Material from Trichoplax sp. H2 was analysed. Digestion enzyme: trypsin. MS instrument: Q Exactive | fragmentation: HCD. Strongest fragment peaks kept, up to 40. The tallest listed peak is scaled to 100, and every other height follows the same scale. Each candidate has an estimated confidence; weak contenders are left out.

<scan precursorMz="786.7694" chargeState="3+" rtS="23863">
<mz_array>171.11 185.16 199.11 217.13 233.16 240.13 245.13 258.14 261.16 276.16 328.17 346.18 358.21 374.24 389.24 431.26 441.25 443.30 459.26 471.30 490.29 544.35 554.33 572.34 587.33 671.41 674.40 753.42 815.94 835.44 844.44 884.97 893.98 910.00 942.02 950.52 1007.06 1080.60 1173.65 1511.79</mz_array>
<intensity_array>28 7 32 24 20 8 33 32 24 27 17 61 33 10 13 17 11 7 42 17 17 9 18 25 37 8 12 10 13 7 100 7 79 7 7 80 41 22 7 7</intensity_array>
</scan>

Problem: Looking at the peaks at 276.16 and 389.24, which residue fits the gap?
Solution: The step is 113.08; leucine or isoleucine (L/I) has residue mass 113.08 and matches it.

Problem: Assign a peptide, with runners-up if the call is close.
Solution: TPFLLVGTQIDLRDDLATIEK
Match probability: 0.99

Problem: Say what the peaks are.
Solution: 844.44 y15++, 950.52 y17++, 893.98 y16++, 346.18 b3, 459.26 b4, 1007.06 y18++, 587.33 y10++, 245.13 int(PF), 358.21 int(PFL), 199.11 b2, 258.14 y2-H2O, 171.11 a2, 276.16 y2, 572.34 b5, 261.16 int(FL), 217.13 int(PF-CO), 1080.60 y19++, 233.16 int(FL-CO), 554.33 b5-H2O, 490.29 y4, 471.30 int(PFLL), 431.26 a4, 328.17 b3-H2O, 389.24 y3, 815.94 y14++, 674.40 y6, 441.25 b4-H2O, 374.24 int(FLL), 544.35 a5, 671.41 b6, 1511.79 y13-H2O, 1173.65 y10, 835.44 y15-H2O++, 884.97 y16-H2O++

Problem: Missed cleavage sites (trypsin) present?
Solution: 1 left uncut: after R13.

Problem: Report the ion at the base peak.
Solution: m/z 844.44 is y15++: the last 15 residues (GTQIDLRDDLATIEK), charge 2+.

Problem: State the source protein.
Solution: Cdc42hs complexed with A peptide derived from P-21 activated kinase (TRIADDRAFT_50431, B3S037, Trichoplax adhaerens), residues 104 to 124; number of other genes with the same peptide: 1.

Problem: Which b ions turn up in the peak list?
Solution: b2, b3, b4, b5 and b6.